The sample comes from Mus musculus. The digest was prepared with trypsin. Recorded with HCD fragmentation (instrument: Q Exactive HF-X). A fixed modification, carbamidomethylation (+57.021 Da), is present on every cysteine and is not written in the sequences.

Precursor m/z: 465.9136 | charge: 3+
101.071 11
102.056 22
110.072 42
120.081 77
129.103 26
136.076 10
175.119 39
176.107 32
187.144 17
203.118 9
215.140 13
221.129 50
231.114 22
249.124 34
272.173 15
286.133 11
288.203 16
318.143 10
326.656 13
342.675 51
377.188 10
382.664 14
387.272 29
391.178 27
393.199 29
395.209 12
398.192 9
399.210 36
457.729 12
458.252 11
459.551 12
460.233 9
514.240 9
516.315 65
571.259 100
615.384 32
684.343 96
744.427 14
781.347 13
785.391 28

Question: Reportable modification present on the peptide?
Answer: No modification to report.

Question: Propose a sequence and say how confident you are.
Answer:
1. KEHQEEVEVLR [secure]

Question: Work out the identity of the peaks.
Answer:
mz,ion
101.07,imm Q
102.06,imm E
110.07,imm H
175.12,y1
288.20,y2
318.14,b5-NH3(2+)
326.66,b5(2+)
382.66,b6-NH3(2+)
387.27,y3
391.18,b6(2+)
460.23,precursor-NH3(3+)
516.32,y4
615.38,y5
744.43,y6
781.35,b6
Probable second peptide in the scan: FTIGDHSR/2 at m/z 466.73, with b2 249.12, y3 399.21, y4 514.24, y5 571.26, y6 684.34, y7 785.39